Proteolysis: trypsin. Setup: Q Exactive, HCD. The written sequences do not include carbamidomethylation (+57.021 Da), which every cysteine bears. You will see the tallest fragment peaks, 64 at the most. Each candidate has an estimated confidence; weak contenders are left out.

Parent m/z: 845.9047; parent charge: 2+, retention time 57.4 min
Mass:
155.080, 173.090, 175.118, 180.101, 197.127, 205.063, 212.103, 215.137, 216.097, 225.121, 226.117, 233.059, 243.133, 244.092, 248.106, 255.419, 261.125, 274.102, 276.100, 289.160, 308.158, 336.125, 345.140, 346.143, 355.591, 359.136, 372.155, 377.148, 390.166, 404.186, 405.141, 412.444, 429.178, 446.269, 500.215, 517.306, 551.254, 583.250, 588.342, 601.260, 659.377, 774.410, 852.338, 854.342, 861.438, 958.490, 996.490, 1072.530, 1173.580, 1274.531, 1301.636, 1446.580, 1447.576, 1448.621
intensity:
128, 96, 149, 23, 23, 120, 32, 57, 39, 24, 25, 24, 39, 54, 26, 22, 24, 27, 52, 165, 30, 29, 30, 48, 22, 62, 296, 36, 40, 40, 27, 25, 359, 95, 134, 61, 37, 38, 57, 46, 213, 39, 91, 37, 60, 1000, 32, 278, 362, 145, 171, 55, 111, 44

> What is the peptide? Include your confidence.
EIM[Oxidation]GATNPSDAAAGTLR
Chance of being right: 0.99
Other contenders: none

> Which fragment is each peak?
mz,ion
958.490,y10
1173.580,y12
429.178,b4-18
372.155,b3-18
1072.530,y11
659.377,y7
1301.636,y14
175.118,y1
500.215,b5-18
155.080,int. AT-18
205.063,int. M[Oxidation]G
173.090,int. AT
446.269,y4
517.306,y5
861.438,y9
215.137,a2
588.342,y6
276.100,int. M[Oxidation]GA
601.260,b6-18
390.166,b3
243.133,b2
774.410,y8
216.097,int. TN
377.148,int. M[Oxidation]GAT
212.103,int. NP
345.140,int. SDAA
274.102,int. SDA
261.125,int. IM[Oxidation]
225.121,b2-18

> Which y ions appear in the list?
y1, y4, y5, y6, y7, y8, y9, y10, y11, y12 and y14.

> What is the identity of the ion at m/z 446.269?
Ion: y4. m/z: 446.269. Corresponds to the last 4 residues (GTLR), charge 1+.

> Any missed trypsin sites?
Missed sites: 0.

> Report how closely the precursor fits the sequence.
The mass error is -2.6 ppm, as the calculated m/z is 845.9069.